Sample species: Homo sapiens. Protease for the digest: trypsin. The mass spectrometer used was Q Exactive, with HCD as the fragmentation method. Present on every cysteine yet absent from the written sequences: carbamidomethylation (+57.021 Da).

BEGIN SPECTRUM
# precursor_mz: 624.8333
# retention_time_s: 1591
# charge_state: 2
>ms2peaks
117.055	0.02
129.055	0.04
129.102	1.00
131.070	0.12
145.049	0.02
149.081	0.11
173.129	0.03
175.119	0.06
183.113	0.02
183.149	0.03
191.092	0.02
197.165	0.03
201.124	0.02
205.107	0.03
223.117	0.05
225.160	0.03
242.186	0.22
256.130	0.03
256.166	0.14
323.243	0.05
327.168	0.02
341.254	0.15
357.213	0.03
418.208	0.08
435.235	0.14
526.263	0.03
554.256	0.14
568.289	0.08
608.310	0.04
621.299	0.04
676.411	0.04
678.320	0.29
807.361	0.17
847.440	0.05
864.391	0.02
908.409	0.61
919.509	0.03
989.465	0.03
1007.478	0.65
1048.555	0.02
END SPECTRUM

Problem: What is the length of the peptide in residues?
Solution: It contains 11 residues.

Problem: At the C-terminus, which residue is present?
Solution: Arginine (R).

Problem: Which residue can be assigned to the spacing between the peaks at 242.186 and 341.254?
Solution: The gap equals 99.068 and corresponds to valine (V), which has a residue mass of 99.068.

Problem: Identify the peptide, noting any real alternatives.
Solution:
1) LKVTEGGEPYR - secure, 99%

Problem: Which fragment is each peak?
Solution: y9 (1007.478), y8 (908.409), y6 (678.320), b2 (242.186), y7 (807.361), b3 (341.254), y3 (435.235), y10++ (568.289), y3-NH3 (418.208), y1 (175.119), b3-H2O (323.243), y5 (621.299), b2-NH3 (225.160), internal VT-CO (173.129), y9-H2O (989.465), internal VT (201.124), internal VT-H2O (183.113)

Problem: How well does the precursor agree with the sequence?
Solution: theoretical_mz=624.8328; error=+0.8 ppm.

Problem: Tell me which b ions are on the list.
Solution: b2 and b3.

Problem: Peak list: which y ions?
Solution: y1, y3, y5, y6, y7, y8, y9 and y10.

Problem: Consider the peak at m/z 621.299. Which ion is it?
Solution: m/z 621.299 corresponds to y5, i.e. the last 5 residues (GEPYR), charge 1+.